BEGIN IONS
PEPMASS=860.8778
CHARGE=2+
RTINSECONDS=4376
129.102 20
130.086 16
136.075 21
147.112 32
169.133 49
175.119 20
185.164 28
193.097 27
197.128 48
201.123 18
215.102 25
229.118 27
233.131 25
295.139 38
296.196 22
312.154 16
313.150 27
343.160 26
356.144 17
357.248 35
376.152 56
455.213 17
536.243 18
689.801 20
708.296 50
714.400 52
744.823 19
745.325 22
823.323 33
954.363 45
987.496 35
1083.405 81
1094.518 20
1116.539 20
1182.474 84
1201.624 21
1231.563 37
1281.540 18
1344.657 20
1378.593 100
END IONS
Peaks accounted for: 175.119 (y1 +R) | 536.243 (y4 +EMT) | 708.296 (y6 +GD) | 823.323 (y7 +D) | 954.363 (y8 +M) | 1083.405 (y9 +E) | 1182.474 (y10 +V) | 1281.540 (y11 +V) | 1378.593 (y12 +P) | 689.801 (y12^2) | 215.102 (b2 +VD) | 343.160 (b3 +Q) | 744.823 (y13-H2O^2) | 169.133 (int. PV-CO) | 197.128 (int. PV) | 296.196 (int. PVV) | 745.325 (y13-H2O^2 isotope)
Interpretation: VDQPVVEMDGDEMTR [99%]
Modified residues: none; Precursor mass error: -1.9 ppm; Intensity explained: 52%; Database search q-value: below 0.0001; Observed mass: 1719.741 Da
Probable co-eluting peptide: VEM(ox)IDEGSEPEEVIK (2+, m/z 860.41): 147.112 (y1) | 229.118 (b2) | 376.152 (b3) | 714.400 (y6) | 987.496 (y9) | 1116.539 (y10) | 1231.563 (y11) | 1344.657 (y12)

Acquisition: Taxon: Sparus aurata. The sample: material: skin mucus; treatment: hypoxia. Protease for the digest: trypsin. Recorded on Q Exactive.